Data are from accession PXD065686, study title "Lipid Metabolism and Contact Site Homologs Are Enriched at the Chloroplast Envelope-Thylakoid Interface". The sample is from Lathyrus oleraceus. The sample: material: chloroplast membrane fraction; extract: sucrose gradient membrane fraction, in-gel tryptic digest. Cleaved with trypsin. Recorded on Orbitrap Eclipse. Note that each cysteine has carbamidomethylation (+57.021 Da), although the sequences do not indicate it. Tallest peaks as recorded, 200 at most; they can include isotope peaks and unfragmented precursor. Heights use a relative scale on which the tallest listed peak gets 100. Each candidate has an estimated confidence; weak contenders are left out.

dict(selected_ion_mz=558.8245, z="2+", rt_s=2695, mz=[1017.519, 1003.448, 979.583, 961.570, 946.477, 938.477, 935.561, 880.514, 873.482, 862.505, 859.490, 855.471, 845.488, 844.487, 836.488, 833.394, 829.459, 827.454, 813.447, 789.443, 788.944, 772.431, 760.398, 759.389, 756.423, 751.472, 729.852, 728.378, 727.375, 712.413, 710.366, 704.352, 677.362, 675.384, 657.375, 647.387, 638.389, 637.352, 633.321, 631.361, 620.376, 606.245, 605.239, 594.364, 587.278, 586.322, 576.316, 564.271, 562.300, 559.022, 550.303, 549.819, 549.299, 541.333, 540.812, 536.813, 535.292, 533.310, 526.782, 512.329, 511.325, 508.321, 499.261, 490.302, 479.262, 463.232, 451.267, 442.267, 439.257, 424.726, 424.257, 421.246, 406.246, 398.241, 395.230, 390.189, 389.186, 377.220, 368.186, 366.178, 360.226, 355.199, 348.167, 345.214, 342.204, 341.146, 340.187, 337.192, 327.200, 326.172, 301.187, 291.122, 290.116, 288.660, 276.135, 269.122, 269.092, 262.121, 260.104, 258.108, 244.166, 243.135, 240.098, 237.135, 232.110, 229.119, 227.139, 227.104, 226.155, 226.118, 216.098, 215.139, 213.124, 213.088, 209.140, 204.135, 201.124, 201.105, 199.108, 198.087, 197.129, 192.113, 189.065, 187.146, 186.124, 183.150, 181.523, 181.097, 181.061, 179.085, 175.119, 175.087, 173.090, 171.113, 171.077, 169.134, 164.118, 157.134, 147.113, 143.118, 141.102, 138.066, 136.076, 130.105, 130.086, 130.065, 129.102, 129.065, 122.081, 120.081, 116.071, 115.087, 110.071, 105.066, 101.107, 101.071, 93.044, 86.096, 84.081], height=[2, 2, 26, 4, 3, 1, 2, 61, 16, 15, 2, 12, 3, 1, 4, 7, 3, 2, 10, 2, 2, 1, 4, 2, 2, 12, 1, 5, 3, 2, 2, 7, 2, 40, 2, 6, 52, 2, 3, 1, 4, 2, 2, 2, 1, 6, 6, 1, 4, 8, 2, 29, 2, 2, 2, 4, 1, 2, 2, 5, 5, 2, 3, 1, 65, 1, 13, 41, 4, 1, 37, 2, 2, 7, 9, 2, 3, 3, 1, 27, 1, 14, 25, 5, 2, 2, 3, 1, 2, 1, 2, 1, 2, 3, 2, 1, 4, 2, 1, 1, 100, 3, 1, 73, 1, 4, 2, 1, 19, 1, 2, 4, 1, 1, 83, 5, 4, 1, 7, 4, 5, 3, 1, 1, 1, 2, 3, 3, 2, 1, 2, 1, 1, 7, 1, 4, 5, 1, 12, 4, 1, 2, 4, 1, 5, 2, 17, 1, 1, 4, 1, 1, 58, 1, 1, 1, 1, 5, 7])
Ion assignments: 147.113 y1 +K, 244.166 y2 +P, 345.214 y3 +T, 442.267 y4 +P, 541.333 y5 +V, 638.389 y6 +P, 751.472 y7 +I, 880.514 y8 +E, 979.583 y9 +V, 237.135 b2 +HV, 366.178 b3 +E, 479.262 b4 +I, 576.316 b5 +P, 288.660 b5^2, 675.384 b6 +V, 772.431 b7 +P, 873.482 b8 +T, 129.102 y1-H2O, 130.086 y1-NH3, 226.155 y2-H2O, 227.139 y2-NH3, 327.200 y3-H2O, 424.257 y4-H2O, 620.376 y6-H2O, 862.505 y8-H2O, 961.570 y9-H2O, 348.167 b3-H2O, 657.375 b6-H2O, 855.471 b8-H2O, 209.140 a2, 451.267 a4, 647.387 a6, 845.488 a8, 549.819 precursor-H2O^2, 169.134 internal PV-CO, 171.113 internal PT-CO, 181.097 internal PT-H2O, 197.129 internal PV, 199.108 internal PT, 201.124 internal VE-CO, 215.139 internal EI-CO, 229.119 internal VE, 243.135 internal EI, 340.187 internal EIP, 342.204 internal VEI, 395.230 internal PVPT, 439.257 internal VEIP, 84.081 Imm-K-NH3, 86.096 Imm-L/I, 101.107 Imm-K, 110.071 Imm-H, 130.105 y1-H2O M+1
Proposed peptide: HVEIPVPTPK, 99%
Precursor mass error: +0.5 ppm; Backbone bonds with an ion: 9 of 9; Source protein: Enoyl reductase (ER) domain-containing protein (KIW84_074707, A0A9D5A093); Neutral mass: 1115.634 Da